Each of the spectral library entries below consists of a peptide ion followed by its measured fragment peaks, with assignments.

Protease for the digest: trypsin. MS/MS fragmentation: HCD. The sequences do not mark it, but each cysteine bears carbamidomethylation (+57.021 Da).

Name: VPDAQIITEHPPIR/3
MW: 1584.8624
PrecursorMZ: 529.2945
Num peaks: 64
74.061 7 Imm-T
84.045 17 Imm-E-H2O
84.081 26
86.097 100 Imm-L/I
87.056 4
88.040 3 Imm-D
101.071 17 Imm-Q
102.055 10 Imm-E
110.071 38 Imm-H
112.087 3 Imm-R-NH3
115.087 3
120.081 24
127.087 10
128.107 5
129.066 4
129.102 24
130.086 8
136.076 18
141.066 5
141.102 3
143.118 3
147.113 10
150.058 3
157.133 5
158.092 5 y1-NH3
159.076 5
169.133 4 a2
171.149 8
173.128 19
175.119 19 y1
183.112 5
185.092 7
185.165 6
187.071 5
197.128 7 b2
199.180 11
200.103 7
200.139 3
201.123 11
213.087 14
213.160 3
214.154 3
215.138 4
227.175 7
241.657 4 y4^2
242.149 3
261.157 3
284.122 5 int. PDA
301.151 3
310.178 4
315.129 7 int. DAQ
318.178 5
360.198 4
385.255 6 y3
412.181 6 int. PDAQ
431.260 3
465.282 5 y4-NH3
482.308 21 y4
525.265 4 int. PDAQI
619.368 7 y5
809.454 4
829.452 3
849.457 8 y7
962.541 7 y8
Assignment confidence: 99%

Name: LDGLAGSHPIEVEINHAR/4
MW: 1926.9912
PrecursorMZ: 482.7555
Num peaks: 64
136.086 14
143.118 83 int. GL-CO
145.061 9 int. GS
157.134 16
164.082 15
169.134 12
171.113 25 int. GL
173.056 15 int. DG
175.119 53 y1
179.093 16
183.113 52
183.149 73 int. PI-CO
192.111 10 y3^2
193.109 10
197.103 17 int. SH-CO
197.129 10
201.123 62 a2
211.144 37 int. PI
221.103 29
225.098 12 int. SH
229.118 45 b2
232.106 9
234.098 12
235.119 17 int. HP
240.134 18
246.099 23
246.156 25 y2
252.109 15 int. NH
258.144 13 a3
264.108 14 int. GSH-H2O
268.128 8 b3-H2O
282.120 24 int. GSH
285.102 9
286.139 38 b3
307.151 26
325.161 46
330.194 8
335.146 18
340.187 23 int. PIE
353.156 35 int. AGSH
353.218 12
366.189 9 y3-NH3
383.215 27 y3
425.259 8
480.231 18 y4-NH3
497.258 52 y4
568.297 8 int. PIEVE
589.321 8 y10^2
593.318 8 y5-NH3
610.343 45 y5
621.297 8
625.379 9
648.846 10 y11-H2O^2
692.336 12
722.367 11
739.383 36 y6
837.456 12
838.455 34 y7
949.483 9 y8-H2O
950.478 10 y8-H2O+i
967.495 42 y8
1080.580 18 y9
1160.610 15 y10-NH3
1177.632 100 y10
Assignment confidence: 99%